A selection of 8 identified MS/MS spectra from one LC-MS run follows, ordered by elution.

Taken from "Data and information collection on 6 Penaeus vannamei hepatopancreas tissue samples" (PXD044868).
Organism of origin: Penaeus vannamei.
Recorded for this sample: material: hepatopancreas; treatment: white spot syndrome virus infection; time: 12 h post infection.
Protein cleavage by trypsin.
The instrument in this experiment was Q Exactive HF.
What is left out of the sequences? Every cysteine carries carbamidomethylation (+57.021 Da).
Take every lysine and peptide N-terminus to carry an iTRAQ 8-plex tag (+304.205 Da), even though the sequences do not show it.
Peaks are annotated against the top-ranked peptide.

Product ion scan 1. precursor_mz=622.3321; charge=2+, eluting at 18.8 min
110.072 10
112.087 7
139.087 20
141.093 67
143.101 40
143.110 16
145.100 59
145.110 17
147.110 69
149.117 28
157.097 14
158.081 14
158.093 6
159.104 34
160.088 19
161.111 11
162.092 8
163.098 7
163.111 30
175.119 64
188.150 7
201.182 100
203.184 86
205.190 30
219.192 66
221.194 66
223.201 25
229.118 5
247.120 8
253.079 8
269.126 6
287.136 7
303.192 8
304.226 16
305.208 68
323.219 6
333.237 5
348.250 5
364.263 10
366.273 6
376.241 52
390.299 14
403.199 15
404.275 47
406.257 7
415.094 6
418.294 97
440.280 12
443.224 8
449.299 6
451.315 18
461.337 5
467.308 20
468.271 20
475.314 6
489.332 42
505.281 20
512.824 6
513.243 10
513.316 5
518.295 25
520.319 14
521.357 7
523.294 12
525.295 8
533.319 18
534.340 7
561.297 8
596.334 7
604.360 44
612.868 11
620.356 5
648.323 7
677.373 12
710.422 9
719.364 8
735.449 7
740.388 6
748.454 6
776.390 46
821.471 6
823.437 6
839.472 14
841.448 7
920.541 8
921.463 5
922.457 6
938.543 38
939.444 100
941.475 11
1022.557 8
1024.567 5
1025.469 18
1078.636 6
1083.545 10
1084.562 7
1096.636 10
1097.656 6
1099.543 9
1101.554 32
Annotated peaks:
  175.119 y1
  561.297 y5
  648.323 y6
  719.364 y7
  776.390 y8
  468.271 b1
  525.295 b2
  596.334 b3
  740.388 b5
  841.448 b6
  158.093 y1-NH3
  287.136 y2-NH3
  823.437 b6-H2O
  440.280 a1
  112.087 R-NH3 immonium
Leading candidate: YGASGTVER
Probability correct: 90%
Mods: only the fixed ones; Formula: C46[13C]7H86N15[15N]O18; Calculated mass: 1242.6511 Da; Protein: Innexin (inx, A0A3R7MI87)

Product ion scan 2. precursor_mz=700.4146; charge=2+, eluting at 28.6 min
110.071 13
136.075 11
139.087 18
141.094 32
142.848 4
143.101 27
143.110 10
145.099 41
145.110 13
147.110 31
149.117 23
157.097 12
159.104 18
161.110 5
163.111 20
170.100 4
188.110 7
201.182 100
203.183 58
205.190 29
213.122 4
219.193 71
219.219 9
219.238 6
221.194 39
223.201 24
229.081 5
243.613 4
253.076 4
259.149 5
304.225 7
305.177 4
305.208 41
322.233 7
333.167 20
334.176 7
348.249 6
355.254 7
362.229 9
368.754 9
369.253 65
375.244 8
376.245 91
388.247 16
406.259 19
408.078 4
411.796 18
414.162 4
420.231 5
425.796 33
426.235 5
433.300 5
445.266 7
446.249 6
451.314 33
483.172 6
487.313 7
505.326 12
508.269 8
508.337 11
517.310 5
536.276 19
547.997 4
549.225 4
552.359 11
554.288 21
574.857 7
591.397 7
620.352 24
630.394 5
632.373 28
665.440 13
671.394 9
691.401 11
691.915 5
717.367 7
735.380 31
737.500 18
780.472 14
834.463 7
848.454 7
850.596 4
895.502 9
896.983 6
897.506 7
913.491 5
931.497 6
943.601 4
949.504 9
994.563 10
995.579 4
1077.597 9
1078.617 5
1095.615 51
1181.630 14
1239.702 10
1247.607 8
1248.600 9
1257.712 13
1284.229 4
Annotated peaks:
  451.314 y1
  552.359 y2
  665.440 y3
  780.472 y4
  895.502 y5
  994.563 y6
  406.259 b1
  505.326 b2
  620.352 b3
  735.380 b4
  848.454 b5
  949.504 b6
  487.313 b2-H2O
  717.367 b4-H2O
  931.497 b6-H2O
  691.401 prec-H2O++
  305.208 tag ion
Leading candidate: TVDDLTK
Probability correct: 90%
Mods: only the fixed ones; Formula: C47[13C]14H106N14[15N]2O20; Calculated mass: 1398.8180 Da; Protein: Hemolymph clottable protein (C7M84_016267, A0A423SNP0)

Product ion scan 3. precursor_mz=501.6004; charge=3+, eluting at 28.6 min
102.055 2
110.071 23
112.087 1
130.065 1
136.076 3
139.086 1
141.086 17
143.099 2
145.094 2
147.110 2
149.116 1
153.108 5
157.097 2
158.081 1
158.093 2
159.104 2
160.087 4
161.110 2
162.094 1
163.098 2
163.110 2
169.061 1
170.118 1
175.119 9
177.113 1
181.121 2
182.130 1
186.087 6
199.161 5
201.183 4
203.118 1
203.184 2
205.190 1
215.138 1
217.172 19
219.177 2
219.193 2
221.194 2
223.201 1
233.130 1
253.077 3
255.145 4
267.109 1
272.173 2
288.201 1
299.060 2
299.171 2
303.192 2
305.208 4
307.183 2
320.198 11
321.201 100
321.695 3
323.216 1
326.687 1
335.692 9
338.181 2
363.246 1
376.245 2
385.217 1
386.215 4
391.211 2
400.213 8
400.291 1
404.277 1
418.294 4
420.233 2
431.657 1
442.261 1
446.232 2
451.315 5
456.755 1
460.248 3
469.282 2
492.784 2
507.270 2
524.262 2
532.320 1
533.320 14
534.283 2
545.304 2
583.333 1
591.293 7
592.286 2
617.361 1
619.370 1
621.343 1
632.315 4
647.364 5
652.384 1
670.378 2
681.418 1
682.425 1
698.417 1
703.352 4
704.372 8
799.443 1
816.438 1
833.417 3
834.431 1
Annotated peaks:
  175.119 y1
  272.173 y2
  460.248 y4
  591.293 y5
  704.372 y6
  833.417 y7
  418.294 b1
  533.320 b2
  670.378 b3
  335.692 b3++
  400.213 b4++
  456.755 b5++
  158.093 y1-NH3
  255.145 y2-NH3
  326.687 b3-H2O++
  391.211 b4-H2O++
  102.055 E immonium
  110.071 H immonium
  112.087 R-NH3 immonium
Leading candidate: IDHEIMSTPR
Probability correct: 99%
Mods: only the fixed ones; Formula: C57[13C]7H107N18[15N]O20S; Calculated mass: 1501.7866 Da

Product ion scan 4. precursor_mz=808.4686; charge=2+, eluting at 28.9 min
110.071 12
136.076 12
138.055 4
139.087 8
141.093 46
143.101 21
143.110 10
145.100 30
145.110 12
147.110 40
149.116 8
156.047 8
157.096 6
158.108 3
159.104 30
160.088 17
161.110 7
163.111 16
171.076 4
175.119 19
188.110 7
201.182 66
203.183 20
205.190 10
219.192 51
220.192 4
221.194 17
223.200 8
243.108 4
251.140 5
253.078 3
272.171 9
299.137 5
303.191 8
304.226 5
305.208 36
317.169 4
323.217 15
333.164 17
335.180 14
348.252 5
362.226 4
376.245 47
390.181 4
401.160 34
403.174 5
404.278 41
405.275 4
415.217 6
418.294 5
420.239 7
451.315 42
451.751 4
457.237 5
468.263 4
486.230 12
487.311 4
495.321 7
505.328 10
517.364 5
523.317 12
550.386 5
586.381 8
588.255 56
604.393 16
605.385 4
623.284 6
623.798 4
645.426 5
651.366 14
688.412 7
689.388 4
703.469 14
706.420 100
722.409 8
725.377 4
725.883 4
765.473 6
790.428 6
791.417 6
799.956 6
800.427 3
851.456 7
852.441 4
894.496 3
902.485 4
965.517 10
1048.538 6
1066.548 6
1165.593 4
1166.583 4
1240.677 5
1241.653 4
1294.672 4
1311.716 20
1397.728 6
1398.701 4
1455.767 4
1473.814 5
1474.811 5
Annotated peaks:
  451.315 y1
  550.386 y2
  765.473 y4
  1240.677 y8
  376.245 b1
  523.317 b2
  651.366 b3
  722.409 b4
  851.456 b5
  965.517 b6
  1066.548 b7
  1165.593 b8
  1048.538 b7-H2O
  348.252 a1
  495.321 a2
  799.956 prec-NH3++
Leading candidate: AFQAENTVK
Probability correct: 90%
Mods: only the fixed ones; Formula: C58[13C]14H118N18[15N]2O21; Calculated mass: 1614.9191 Da; Protein: Myosin Va (C7M84_021216, A0A3R7PFB5)

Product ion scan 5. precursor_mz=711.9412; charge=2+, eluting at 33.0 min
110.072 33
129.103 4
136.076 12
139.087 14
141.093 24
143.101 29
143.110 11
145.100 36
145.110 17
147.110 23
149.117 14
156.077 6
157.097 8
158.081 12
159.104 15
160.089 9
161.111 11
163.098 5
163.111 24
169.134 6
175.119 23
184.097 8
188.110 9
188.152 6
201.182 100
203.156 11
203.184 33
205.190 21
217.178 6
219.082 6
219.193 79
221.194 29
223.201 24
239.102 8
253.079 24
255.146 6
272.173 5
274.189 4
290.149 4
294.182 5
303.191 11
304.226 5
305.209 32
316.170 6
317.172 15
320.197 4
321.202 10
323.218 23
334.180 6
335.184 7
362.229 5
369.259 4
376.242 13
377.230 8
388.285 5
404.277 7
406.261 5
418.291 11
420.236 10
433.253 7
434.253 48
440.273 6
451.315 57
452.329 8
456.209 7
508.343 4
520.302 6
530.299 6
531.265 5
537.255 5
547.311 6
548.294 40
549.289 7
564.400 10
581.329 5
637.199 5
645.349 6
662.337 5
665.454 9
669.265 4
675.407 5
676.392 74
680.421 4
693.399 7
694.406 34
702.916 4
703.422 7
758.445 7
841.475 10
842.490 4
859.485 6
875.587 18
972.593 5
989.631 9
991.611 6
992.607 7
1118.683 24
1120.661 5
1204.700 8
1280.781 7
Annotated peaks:
  451.315 y1
  564.400 y2
  665.454 y3
  875.587 y5
  989.631 y6
  434.253 b1
  548.294 b2
  645.349 b3
  758.445 b4
  859.485 b5
  972.593 y6-NH3
  531.265 b2-NH3
  841.475 b5-H2O
  406.261 a1
  520.302 a2
  703.422 prec-NH3++
Leading candidate: ENPLTIK
Probability correct: 98%
Mods: only the fixed ones; Formula: C50[13C]14H111N15[15N]2O18; Calculated mass: 1421.8703 Da; Protein: Leucine-rich repeat-containing protein 20 (C7M84_010659, A0A423T3P8)

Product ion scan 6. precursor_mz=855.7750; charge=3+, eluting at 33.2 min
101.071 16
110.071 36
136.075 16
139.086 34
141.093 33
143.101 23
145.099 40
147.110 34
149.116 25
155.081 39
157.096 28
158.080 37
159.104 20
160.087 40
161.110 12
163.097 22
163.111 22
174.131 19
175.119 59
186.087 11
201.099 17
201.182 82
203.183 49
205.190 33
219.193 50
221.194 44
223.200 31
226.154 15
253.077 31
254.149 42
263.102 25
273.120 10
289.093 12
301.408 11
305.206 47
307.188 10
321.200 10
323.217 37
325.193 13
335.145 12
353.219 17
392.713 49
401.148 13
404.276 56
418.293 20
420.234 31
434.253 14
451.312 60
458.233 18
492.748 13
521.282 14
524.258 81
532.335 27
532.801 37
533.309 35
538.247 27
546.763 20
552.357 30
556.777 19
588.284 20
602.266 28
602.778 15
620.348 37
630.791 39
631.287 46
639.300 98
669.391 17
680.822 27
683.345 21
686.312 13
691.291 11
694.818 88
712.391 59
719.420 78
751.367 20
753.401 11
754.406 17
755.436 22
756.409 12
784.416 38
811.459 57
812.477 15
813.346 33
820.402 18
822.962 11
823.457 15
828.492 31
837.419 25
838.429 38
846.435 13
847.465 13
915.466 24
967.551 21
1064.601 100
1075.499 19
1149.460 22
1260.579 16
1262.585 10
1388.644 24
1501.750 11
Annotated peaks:
  451.312 y1
  552.357 y2
  712.391 y3
  811.459 y4
  967.551 y6
  1064.601 y7
  532.801 y7++
  404.276 b1
  532.335 b2
  669.391 b3
  784.416 b4
  392.713 b4++
  915.466 b5
  458.233 b5++
  1075.499 b6
  538.247 b6++
  602.266 b7++
  1260.579 b8
  630.791 b8++
  1388.644 b9
  694.818 b9++
  751.367 b10++
  686.312 b9-NH3++
  254.149 int(PGV)
  101.071 Q immonium
  110.071 H immonium
Leading candidate: VQHDMCQGQLPGVVCTK
Probability correct: 99%
Mods: only the fixed ones; Formula: C94[13C]14H181N31[15N]2O32S3; Calculated mass: 2564.3123 Da; Protein: Putative fibrillin-2-like (C7M84_002386, A0A3R7PW33)

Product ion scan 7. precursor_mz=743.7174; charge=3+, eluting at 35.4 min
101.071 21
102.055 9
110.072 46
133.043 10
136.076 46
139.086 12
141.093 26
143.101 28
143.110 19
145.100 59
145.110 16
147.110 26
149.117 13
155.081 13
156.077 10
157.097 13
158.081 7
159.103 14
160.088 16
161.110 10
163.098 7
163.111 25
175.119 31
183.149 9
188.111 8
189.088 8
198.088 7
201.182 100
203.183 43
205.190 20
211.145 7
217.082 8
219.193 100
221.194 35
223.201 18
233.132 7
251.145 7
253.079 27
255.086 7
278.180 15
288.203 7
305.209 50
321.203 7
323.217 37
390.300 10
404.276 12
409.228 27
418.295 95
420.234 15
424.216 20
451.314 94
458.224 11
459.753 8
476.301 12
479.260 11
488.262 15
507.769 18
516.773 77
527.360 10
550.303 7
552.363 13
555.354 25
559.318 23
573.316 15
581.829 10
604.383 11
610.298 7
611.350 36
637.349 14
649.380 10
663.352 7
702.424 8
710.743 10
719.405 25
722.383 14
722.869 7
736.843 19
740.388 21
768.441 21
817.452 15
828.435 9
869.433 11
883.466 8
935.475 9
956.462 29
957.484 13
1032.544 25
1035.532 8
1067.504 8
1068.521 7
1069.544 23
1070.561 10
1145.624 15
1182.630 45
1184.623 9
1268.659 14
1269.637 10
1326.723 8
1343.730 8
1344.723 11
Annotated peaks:
  451.314 y1
  611.350 y2
  740.388 y3
  869.433 y4
  956.462 y5
  418.295 b1
  555.354 b2
  278.180 b2++
  702.424 b3
  817.452 b4
  409.228 b4++
  459.753 b5++
  488.262 b6++
  1032.544 b7
  516.773 b7++
  1145.624 b8
  573.316 b8++
  637.349 b9++
  722.383 y3-H2O
  1067.504 y6-NH3
  479.260 b6-H2O++
  507.769 b7-H2O++
  390.300 a1
  527.360 a2
  458.224 int(LQSE)
  101.071 Q immonium
  102.055 E immonium
  110.072 H immonium
  133.043 C(cam) immonium
Leading candidate: LHFDTGGLQSEECK
Probability correct: 99%
Mods: only the fixed ones; Formula: C82[13C]14H153N25[15N]2O31S; Calculated mass: 2228.1357 Da; Protein: Golgi apparatus protein 1 (C7M84_014284, A0A423STU4)

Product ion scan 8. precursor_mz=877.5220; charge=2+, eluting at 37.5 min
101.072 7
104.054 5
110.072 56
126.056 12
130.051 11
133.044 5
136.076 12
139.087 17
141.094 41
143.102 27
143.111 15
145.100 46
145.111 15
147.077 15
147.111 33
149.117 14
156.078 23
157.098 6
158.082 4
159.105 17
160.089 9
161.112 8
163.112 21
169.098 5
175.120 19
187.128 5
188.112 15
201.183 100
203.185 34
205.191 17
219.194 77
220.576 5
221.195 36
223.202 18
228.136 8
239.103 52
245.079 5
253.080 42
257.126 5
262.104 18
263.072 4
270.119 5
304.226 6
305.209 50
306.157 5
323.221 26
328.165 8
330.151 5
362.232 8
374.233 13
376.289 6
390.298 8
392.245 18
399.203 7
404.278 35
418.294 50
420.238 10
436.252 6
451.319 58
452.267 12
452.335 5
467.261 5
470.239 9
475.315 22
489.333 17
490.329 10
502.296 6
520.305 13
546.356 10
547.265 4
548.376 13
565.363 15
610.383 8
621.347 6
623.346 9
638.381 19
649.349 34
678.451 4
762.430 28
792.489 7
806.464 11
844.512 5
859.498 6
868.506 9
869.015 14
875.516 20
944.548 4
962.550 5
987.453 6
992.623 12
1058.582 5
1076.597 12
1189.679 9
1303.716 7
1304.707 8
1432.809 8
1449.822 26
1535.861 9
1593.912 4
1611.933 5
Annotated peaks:
  451.319 y1
  565.363 y2
  678.451 y3
  792.489 y4
  992.623 y6
  392.245 b1
  520.305 b2
  649.349 b3
  762.430 b4
  875.516 b5
  962.550 b6
  1076.597 b7
  1189.679 b8
  1303.716 b9
  502.296 b2-H2O
  944.548 b6-H2O
  1058.582 b7-H2O
  621.347 a3
  868.506 prec-H2O++
  869.015 prec-NH3++
  101.072 Q immonium
Leading candidate: SQEILSNINK
Probability correct: 99%
Mods: only the fixed ones; Formula: C62[13C]14H132N20[15N]2O24; Calculated mass: 1753.0195 Da; Protein: Putative beta-tubulin (C7M84_019241, A0A423SFE4)